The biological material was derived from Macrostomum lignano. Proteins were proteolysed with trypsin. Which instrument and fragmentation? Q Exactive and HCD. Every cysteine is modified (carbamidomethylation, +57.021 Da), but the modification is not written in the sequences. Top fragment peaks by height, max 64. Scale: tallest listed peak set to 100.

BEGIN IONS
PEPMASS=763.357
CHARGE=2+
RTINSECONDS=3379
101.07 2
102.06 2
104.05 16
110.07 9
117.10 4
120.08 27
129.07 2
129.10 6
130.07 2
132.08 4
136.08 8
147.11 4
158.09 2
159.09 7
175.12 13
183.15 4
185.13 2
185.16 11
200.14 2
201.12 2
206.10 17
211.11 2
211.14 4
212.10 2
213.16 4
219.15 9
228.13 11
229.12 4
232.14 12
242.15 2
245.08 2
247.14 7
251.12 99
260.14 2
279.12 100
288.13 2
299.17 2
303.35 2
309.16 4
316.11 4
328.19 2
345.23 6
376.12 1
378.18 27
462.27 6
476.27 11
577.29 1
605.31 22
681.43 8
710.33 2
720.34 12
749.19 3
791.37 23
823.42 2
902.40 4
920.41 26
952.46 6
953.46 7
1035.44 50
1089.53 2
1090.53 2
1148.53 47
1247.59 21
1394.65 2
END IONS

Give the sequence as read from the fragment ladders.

The neutral mass calculated from the precursor m/z 763.357 and charge 2+ is 1524.699 Da.

Stepping through the y ions from the C-terminus, beginning from water plus a proton (19.018):
y1 175.12: +156.10 = R
y2 232.14: +57.02 = G
y3 345.23: +113.09 = L/I
y4 476.27: +131.04 = M
y5 605.31: +129.04 = E
y6 720.34: +115.03 = D
y7 791.37: +71.03 = A
y8 920.41: +129.04 = E
y9 1035.44: +115.03 = D
y10 1148.53: +113.09 = L/I
y11 1247.59: +99.06 = V
y12 1394.65: +147.06 = F
Remainder from the last y ion to MH+: 131.06 = M

Here is the b series, read from the N-terminus and starting from a proton (1.007):
b2 279.12: +278.11 = a mass that would fit F + M
b3 378.18: +99.06 = V

It matches MFVLDEADEMLGR, which is 1524.695 Da by calculation. Note that the steps do not separate L from I.

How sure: 99%
Fragment ions:
102.06	Imm-E
104.05	Imm-M
120.08	Imm-F
158.09	y1-NH3
175.12	y1
185.16	int. VL-CO
201.12	int. LD-CO
213.16	int. VL
219.15	int. FV-CO
229.12	int. LD
232.14	y2
245.08	int. DE
247.14	int. FV
251.12	a2
279.12	b2
316.11	int. DEA
328.19	int. VLD
345.23	y3
376.12	int. DEM
378.18	b3
476.27	y4
605.31	y5
720.34	y6
791.37	y7
902.40	y8-H2O
920.41	y8
1035.44	y9
1148.53	y10
1247.59	y11
1394.65	y12